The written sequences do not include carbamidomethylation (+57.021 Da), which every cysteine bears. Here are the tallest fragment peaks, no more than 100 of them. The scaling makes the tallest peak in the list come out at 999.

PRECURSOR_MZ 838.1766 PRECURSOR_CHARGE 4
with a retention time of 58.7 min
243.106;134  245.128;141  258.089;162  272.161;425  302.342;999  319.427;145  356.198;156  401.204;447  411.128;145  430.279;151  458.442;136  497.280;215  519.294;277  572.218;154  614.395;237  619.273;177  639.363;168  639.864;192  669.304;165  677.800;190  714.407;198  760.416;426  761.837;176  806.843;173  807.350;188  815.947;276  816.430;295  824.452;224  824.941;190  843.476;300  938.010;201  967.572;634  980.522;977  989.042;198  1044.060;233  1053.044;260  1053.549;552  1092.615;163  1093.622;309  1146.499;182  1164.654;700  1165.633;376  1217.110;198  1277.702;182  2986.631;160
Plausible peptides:
#1 SLAEMGDTLNNVETNLQNQIAIHNDAIAALR	0.45
#2 SLAEMGDTLNNVETNLQNQIAIHNDALAALR	0.45
I/L variants: identical fragment masses.
Ion assignments (best match): 243.11 is internal QN; 272.16 is b3; 401.20 is b4; 430.28 is y4; 614.40 is y6; 639.36 is y12 2+; 639.86 is y12 2+ iso1; 760.42 is y14 2+; 815.95 is y15-NH3 2+; 824.45 is y15 2+; 843.48 is y8; 938.01 is y17 2+; 980.52 is y9; 1044.06 is y19-H2O 2+; 1053.04 is y19 2+; 1053.55 is y19 2+ iso1; 1093.62 is y10; 1146.50 is b11; 1164.65 is y11

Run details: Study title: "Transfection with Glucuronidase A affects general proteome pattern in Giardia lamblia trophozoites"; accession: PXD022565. Material from Giardia duodenalis assemblage B was analysed. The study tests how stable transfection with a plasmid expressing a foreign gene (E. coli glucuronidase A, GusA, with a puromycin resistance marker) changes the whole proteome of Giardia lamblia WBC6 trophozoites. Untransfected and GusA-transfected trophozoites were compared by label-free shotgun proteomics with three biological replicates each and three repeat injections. Recorded for this sample: strain: WBC6; material: trophozoites; genotype: wild type (untransfected); medium: modified TYI-S-33. Digestion: trypsin. Instrument: Q Exactive HF; fragmentation: HCD.